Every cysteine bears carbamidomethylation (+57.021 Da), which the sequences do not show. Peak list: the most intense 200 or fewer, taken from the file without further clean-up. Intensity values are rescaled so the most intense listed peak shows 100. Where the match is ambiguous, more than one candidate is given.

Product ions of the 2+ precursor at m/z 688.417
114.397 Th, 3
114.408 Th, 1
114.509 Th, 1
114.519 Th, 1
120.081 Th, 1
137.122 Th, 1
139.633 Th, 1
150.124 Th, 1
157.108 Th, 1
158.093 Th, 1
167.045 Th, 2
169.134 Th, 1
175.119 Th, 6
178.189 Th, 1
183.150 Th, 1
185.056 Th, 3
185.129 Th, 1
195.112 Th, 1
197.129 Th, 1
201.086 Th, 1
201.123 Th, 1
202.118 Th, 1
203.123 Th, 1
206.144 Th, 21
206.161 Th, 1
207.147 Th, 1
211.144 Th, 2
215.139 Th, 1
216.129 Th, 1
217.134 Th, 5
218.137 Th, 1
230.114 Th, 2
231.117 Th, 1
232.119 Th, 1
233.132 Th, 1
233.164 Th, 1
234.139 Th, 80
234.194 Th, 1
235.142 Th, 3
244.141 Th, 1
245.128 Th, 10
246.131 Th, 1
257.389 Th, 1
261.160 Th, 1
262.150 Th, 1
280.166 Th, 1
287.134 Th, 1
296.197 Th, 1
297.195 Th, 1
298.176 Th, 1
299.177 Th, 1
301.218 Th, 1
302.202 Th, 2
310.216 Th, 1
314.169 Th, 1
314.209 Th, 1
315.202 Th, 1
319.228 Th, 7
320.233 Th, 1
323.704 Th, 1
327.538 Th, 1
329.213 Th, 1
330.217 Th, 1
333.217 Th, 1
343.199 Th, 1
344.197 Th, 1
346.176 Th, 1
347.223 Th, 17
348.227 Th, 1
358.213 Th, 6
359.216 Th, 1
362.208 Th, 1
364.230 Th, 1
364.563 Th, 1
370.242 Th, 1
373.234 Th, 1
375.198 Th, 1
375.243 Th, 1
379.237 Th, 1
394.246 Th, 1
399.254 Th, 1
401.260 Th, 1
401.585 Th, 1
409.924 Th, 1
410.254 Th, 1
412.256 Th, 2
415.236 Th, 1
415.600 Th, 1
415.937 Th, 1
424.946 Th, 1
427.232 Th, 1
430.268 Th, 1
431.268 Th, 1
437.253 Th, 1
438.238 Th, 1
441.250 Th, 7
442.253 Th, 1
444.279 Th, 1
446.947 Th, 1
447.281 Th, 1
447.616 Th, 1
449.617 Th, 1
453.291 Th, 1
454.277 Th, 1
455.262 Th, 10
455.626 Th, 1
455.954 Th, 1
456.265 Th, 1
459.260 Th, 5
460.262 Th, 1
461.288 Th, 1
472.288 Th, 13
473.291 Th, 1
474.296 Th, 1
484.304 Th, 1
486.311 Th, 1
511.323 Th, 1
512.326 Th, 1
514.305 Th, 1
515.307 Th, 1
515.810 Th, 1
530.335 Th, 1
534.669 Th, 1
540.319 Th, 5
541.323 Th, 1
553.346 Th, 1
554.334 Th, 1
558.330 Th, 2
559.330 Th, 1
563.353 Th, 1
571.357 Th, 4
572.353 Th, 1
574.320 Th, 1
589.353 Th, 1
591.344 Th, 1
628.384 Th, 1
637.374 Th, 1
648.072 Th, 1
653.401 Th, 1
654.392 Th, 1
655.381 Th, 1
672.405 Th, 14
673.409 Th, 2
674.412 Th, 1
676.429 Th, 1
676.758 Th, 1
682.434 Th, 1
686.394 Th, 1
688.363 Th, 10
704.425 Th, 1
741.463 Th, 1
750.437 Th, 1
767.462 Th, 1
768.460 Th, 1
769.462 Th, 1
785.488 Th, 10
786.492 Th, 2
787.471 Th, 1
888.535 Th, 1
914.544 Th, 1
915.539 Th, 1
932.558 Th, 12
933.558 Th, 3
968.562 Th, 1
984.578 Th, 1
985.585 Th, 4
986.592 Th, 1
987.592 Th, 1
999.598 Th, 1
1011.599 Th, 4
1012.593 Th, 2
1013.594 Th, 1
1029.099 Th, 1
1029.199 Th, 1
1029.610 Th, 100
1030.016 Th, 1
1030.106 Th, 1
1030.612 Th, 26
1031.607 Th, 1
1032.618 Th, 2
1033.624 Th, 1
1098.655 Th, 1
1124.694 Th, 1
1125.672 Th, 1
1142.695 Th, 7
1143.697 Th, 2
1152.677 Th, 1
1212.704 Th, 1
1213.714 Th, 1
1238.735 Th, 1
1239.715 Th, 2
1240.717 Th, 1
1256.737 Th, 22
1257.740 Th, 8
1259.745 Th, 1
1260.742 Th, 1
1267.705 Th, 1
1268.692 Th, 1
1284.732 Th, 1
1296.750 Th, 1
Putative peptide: (me2+4)-SGGLPLVLSMLTR - 40%
Labelled peaks: 157.108 y1-H2O, 158.093 y1-NH3, 175.119 y1, 183.150 LP-CO internal, 197.129 LT-H2O internal, 201.123 LS internal, 206.144 a3, 207.147 a3 M+1, 211.144 LP internal, 215.139 LT internal, 216.129 b3-H2O, 234.139 b3, 235.142 b3 M+1, 319.228 a4, 320.233 a4 M+1, 329.213 b4-H2O, 347.223 b4, 348.227 b4 M+1, 444.279 b5, 515.307 y9++, 515.810 y9++ M+1, 914.544 y8-H2O, 932.558 y8, 933.558 y8 M+1, 1011.599 y9-H2O, 1029.610 y9, 1030.612 y9 M+1, 1031.607 y9 M+2, 1032.618 y9 M+3, 1124.694 y10-H2O, 1125.672 y10-NH3, 1142.695 y10, 1143.697 y10 M+1, 1238.735 y12-H2O, 1239.715 y12-NH3, 1240.717 y12-NH3 M+1, 1256.737 y12, 1257.740 y12 M+1

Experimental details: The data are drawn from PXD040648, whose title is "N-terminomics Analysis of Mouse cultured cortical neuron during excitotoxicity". Organism(s): Mus musculus. The sample: strain: C57BL/6; material: primary cortical neurons (embryonic, 7 days in vitro); medium: neurobasal medium with B27; extract: N-terminal peptide enrichment (TAILS); fraction: fraction 1. The digestion used trypsin. Acquisition: HCD on LTQ Orbitrap.